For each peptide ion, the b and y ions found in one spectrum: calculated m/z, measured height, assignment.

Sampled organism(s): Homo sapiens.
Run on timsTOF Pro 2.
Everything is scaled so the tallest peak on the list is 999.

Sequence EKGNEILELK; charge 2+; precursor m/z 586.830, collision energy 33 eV
#1 mz:1043.6095 ab:290 y9
#2 mz:1026.5466 ab:415 b9
#3 mz:915.5146 ab:678 y8
#4 mz:913.4625 ab:321 b8
#5 mz:858.4931 ab:343 y7
#6 mz:784.4199 ab:129 b7
#7 mz:744.4502 ab:388 y6
#8 mz:671.3359 ab:450 b6
#9 mz:615.4076 ab:473 y5
#10 mz:558.2518 ab:294 b5
#11 mz:502.3235 ab:999 y4
#12 mz:389.2395 ab:379 y3
#13 mz:260.1969 ab:616 y2

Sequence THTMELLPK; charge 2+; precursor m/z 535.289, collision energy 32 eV
#1 mz:831.4645 ab:874 y7
#2 mz:730.4167 ab:999 y6
#3 mz:713.3287 ab:605 b6
#4 mz:600.2446 ab:682 b5
#5 mz:244.1656 ab:577 y2

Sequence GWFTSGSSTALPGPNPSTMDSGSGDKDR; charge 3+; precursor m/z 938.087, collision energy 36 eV
#1 mz:1285.0771 ab:574 y26++
#2 mz:1211.5430 ab:215 y25++
#3 mz:1168.4899 ab:341 y11
#4 mz:1161.0192 ab:290 y24++
#5 mz:1117.5032 ab:318 y23++
#6 mz:1095.5105 ab:840 b11
#7 mz:1088.9924 ab:677 y22++
#8 mz:1045.4764 ab:392 y21++
#9 mz:1001.9604 ab:612 y20++
#10 mz:982.4265 ab:378 b10
#11 mz:951.4365 ab:406 y19++
#12 mz:915.9180 ab:360 y18++
#13 mz:859.3759 ab:999 y17++
#14 mz:810.8495 ab:775 y16++
#15 mz:723.3097 ab:360 b7
#16 mz:636.2776 ab:285 b6
#17 mz:590.2892 ab:327 y5
#18 mz:579.2562 ab:360 b5
#19 mz:492.2242 ab:308 b4
#20 mz:418.2408 ab:406 y3
#21 mz:391.1765 ab:383 b3

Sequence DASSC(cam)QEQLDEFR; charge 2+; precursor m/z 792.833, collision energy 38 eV
#1 mz:1398.5955 ab:316 y11
#2 mz:1311.5634 ab:352 y10
#3 mz:1224.5314 ab:290 y9
#4 mz:1064.5007 ab:57 y8
#5 mz:1019.4099 ab:440 b9
#6 mz:936.4421 ab:197 y7
#7 mz:906.3258 ab:150 b8
#8 mz:807.3995 ab:849 y6
#9 mz:778.2672 ab:719 b7
#10 mz:679.3409 ab:569 y5
#11 mz:649.2246 ab:880 b6
#12 mz:566.2569 ab:999 y4
#13 mz:451.2299 ab:575 y3
#14 mz:322.1874 ab:295 y2

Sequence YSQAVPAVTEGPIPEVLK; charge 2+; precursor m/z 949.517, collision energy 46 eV
#1 mz:1448.8359 ab:165 y14
#2 mz:1349.7675 ab:999 y13
#3 mz:1181.6776 ab:222 y11
#4 mz:1082.6093 ab:501 y10
#5 mz:981.5615 ab:260 y9
#6 mz:852.5189 ab:234 y8
#7 mz:717.3566 ab:222 b7
#8 mz:585.3607 ab:352 y5
#9 mz:549.2667 ab:574 b5
#10 mz:450.1983 ab:643 b4
#11 mz:379.1612 ab:463 b3
#12 mz:359.2653 ab:348 y3
#13 mz:251.1026 ab:276 b2

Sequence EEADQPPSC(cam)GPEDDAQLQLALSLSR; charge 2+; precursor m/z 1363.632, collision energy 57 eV
#1 mz:1199.7107 ab:633 y11
#2 mz:1128.6736 ab:352 y10
#3 mz:1000.6149 ab:359 y9
#4 mz:759.4723 ab:474 y7
#5 mz:670.2679 ab:826 b6
#6 mz:646.3882 ab:568 y6
#7 mz:573.2151 ab:625 b5
#8 mz:462.2671 ab:791 y4
#9 mz:445.1565 ab:999 b4

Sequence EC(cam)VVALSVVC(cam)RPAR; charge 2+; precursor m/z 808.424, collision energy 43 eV
#1 mz:1273.6392 ab:422 b11
#2 mz:1128.6306 ab:355 y10
#3 mz:857.4774 ab:67 y7
#4 mz:758.4090 ab:629 y6
#5 mz:659.3406 ab:755 y5
#6 mz:290.0805 ab:999 b2

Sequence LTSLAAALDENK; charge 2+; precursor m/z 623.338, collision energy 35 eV
#1 mz:1132.5845 ab:436 y11
#2 mz:1031.5367 ab:549 y10
#3 mz:944.5048 ab:516 y9
#4 mz:831.4207 ab:772 y8
#5 mz:760.3835 ab:999 y7
#6 mz:689.3464 ab:317 y6
#7 mz:618.3093 ab:478 y5
#8 mz:505.2253 ab:256 y4
#9 mz:390.1983 ab:649 y3
#10 mz:261.1557 ab:511 y2
#11 mz:215.1390 ab:663 b2

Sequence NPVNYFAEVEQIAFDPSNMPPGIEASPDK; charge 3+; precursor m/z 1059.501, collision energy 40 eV
#1 mz:1439.6835 ab:329 y14
#2 mz:1291.5953 ab:453 b11
#3 mz:1010.5153 ab:66 y10
#4 mz:935.4258 ab:427 b8
#5 mz:913.4625 ab:427 y9
#6 mz:806.3832 ab:795 b7
#7 mz:720.3454 ab:907 y14++
#8 mz:646.3043 ab:979 y6
#9 mz:588.2776 ab:526 b5
#10 mz:517.2617 ab:545 y5
#11 mz:505.7613 ab:999 y10++
#12 mz:425.2143 ab:631 b4
#13 mz:359.1925 ab:736 y3

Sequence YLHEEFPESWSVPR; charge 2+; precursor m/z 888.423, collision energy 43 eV
#1 mz:1362.6324 ab:329 y11
#2 mz:1233.5898 ab:258 y10
#3 mz:1104.5472 ab:289 y9
#4 mz:957.4789 ab:893 y8
#5 mz:819.3672 ab:417 b6
#6 mz:731.3835 ab:524 y6
#7 mz:672.2988 ab:320 b5
#8 mz:644.3515 ab:298 y5
#9 mz:543.2562 ab:298 b4
#10 mz:458.2722 ab:173 y4
#11 mz:414.2136 ab:999 b3
#12 mz:371.2401 ab:240 y3
#13 mz:272.1717 ab:364 y2

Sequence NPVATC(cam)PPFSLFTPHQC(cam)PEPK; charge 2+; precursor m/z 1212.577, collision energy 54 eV
#1 mz:1353.6620 ab:47 y11
#2 mz:1240.5779 ab:225 y10
#3 mz:992.4619 ab:131 y8
#4 mz:643.2868 ab:356 b6
#5 mz:630.2916 ab:199 y5
#6 mz:483.2562 ab:492 b5
#7 mz:382.2085 ab:523 b4
#8 mz:311.1714 ab:999 b3

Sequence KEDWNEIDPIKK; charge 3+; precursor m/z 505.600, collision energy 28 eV
#1 mz:1030.4476 ab:230 b8
#2 mz:915.4207 ab:177 b7
#3 mz:842.4982 ab:439 y7
#4 mz:802.3366 ab:298 b6
#5 mz:713.4556 ab:705 y6
#6 mz:673.2940 ab:508 b5
#7 mz:600.3715 ab:403 y5
#8 mz:559.2511 ab:262 b4
#9 mz:485.3446 ab:999 y4
#10 mz:388.2918 ab:246 y3
#11 mz:373.1718 ab:637 b3
#12 mz:337.1506 ab:214 b5++
#13 mz:280.1292 ab:503 b4++
#14 mz:275.2078 ab:540 y2